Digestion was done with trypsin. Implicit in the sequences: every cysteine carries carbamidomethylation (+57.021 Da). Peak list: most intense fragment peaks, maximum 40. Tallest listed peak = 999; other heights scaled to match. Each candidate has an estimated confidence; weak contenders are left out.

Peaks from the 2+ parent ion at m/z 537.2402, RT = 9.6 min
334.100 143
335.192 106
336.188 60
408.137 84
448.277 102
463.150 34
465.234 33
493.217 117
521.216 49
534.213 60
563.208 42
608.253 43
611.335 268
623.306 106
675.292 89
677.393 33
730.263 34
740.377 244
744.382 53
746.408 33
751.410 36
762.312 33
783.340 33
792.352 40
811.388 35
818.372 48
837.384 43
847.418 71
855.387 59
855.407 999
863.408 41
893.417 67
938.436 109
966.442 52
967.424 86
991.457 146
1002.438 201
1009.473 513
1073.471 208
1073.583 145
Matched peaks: 335.192 = y_3+, 448.277 = y_4+, 611.335 = y_5+, 740.377 = y_6+, 855.407 = y_7+, 1002.438 = y_8+, 463.150 = b_4+, 837.384 = y_7-H2O+, 493.217 = y_8-NH3++, 675.292 = b_6-CH4SO+, 408.137 = int DEY, 465.234 = int YLST
Leading candidate: AM[Oxidation]DEYLSTK (very high, 99%)
Mods: oxidation on M2; Error: -8.2 ppm; Matched intensity: 49%; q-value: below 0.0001; Observed mass: 1072.466 Da